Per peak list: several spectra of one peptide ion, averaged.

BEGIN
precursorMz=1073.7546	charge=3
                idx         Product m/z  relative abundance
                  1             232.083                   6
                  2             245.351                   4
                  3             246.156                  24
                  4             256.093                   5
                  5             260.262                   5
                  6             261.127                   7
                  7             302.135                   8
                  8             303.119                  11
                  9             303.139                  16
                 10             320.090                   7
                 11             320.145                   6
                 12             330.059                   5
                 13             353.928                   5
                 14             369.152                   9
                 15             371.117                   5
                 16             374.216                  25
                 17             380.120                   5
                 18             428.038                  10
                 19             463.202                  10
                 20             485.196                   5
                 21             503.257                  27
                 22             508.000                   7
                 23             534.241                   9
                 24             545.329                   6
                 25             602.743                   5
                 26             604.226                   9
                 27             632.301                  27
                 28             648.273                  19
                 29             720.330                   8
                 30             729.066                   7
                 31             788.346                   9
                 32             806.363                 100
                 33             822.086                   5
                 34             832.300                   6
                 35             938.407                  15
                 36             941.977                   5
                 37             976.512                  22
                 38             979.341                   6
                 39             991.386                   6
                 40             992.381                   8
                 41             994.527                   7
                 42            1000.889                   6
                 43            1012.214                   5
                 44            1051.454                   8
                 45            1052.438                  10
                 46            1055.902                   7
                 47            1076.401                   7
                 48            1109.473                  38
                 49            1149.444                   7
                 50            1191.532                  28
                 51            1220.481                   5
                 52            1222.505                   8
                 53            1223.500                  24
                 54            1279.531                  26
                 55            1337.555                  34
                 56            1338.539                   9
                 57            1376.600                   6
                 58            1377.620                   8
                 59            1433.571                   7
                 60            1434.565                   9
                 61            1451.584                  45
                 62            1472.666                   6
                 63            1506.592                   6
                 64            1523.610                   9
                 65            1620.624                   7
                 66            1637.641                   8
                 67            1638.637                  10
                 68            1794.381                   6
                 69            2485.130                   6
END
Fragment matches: 246.156 -> y(2), 256.093 -> b(3)-17, 261.127 -> internal-M[+15.9949]L, 320.090 -> internal-GM[+15.9949]D, 369.152 -> b(4)-18, 374.216 -> y(3), 503.257 -> y(4), 632.301 -> y(5), 788.346 -> y(7)-18, 806.363 -> y(7), 832.300 -> b(9), 979.341 -> b(10), 991.386 -> y(20)-18^2, 1052.438 -> y(9), 1055.902 -> y(22)-17^2, 1109.473 -> y(10), 1149.444 -> b(12), 1220.481 -> b(13), 1223.500 -> y(11), 1337.555 -> y(13), 1338.539 -> y(13) 13C, 1433.571 -> y(14)-18, 1434.565 -> y(14)-17, 1451.584 -> y(14), 1620.624 -> y(16)-17, 1637.641 -> y(16), 1638.637 -> y(16) 13C
First choice: NASNDGSEGM[+15.9949]LGAGTGM[+15.9949]DANGGNGN[+0.9840]MSSEEQAR (tentative, 60%); NASNDGSEGM[+15.9949]LGAGTGM[+15.9949]DANGGN[+0.9840]GNMSSEEQAR (speculative, 25%); NASNDGSEGM[+15.9949]LGAGTGM[+15.9949]DAN[+0.9840]GGNGNMSSEEQAR (speculative, 10%)
Localization is not certain.
Organism: Escherichia coli

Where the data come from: Taxonomy: Escherichia coli. Fragmentation by HCD.